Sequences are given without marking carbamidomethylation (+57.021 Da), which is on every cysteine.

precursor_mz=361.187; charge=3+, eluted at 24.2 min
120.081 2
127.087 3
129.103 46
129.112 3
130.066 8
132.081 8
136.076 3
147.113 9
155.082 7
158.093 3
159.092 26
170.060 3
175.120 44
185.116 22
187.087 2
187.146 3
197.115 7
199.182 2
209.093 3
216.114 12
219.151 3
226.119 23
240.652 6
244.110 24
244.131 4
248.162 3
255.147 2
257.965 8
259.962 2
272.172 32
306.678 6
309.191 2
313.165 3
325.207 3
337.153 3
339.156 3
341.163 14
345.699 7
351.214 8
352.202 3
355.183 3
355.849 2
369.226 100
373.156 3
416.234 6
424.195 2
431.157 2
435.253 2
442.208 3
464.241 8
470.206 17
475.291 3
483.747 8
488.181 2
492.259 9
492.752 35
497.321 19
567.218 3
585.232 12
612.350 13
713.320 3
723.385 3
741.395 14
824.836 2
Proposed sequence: PGWQ(+0.98)DKPPR
Confidence in the match: high, 99%
Runners-up: none in contention
Modifications: deamidation on Q4
Share of listed intensity explained: 71%
Cleavages seen: 8 of 8
Protein match: Protein Smaug homolog 2 (SAMD4B, Q5PRF9)
Location: 188-196
Protein's organism: Homo sapiens
Measured neutral mass: 1080.539 Da
Stretches of unproven order: none
Fragment ions:
127.09	a2+
155.08	b2+
158.09	y1-NH3+
159.09	immonium W
175.12	y1+
185.12	y3++
216.11	int GW-CO
240.65	y4-NH3++
244.11	int GW
244.13	int DK
255.15	y2-NH3+
272.17	y2+
306.68	y5++
313.17	a3+
341.16	b3+
351.21	y3-H2O+
352.20	y3-NH3+
355.18	prec-H2O+++
369.23	y3+
431.16	int WQ(+0.98)D
442.21	a4+
464.24	y7++
470.21	b4+
483.75	y8-H2O++
488.18	int GWQ(+0.98)D
492.75	y8++
497.32	y4+
567.22	b5-H2O+
585.23	b5+
612.35	y5+
723.39	y6-H2O+
741.40	y6+

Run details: Source species: Homo sapiens. Fragmented by HCD.